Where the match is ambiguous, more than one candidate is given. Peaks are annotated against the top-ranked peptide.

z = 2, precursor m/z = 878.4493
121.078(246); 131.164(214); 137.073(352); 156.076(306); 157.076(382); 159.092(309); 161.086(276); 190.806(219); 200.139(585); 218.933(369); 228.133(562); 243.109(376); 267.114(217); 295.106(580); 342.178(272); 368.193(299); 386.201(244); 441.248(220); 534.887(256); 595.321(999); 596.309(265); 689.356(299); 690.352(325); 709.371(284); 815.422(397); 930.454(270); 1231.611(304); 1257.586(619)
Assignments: y6 (595.321); y11 (1257.586); a2 (200.139); b2 (228.133); y2 (243.109); immonium W (159.092); y1 (156.076); b4-H2O (368.193); y7 (709.371); y3 (342.178); b4 (386.201); y4 (441.248)
Leading candidate: NLTGIWNFTNPGVVSH (prob. 0.99)
Modified residues: none; Precursor mass error: +5.7 ppm; Explained intensity: 51%; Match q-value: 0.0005; Measured neutral mass: 1754.884 Da; Termini: one end was not made by the enzyme

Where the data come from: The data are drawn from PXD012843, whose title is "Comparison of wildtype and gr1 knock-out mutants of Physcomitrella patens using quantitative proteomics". Sample origin: Physcomitrium patens. Sample details: material: protonema; treatment: low light; mixed genotypes: wild type background (plastid roGFP2 sensor line) and gr1 knockout. Protein digestion was performed with trypsin. Fragmentation by HCD; spectra measured on Q Exactive.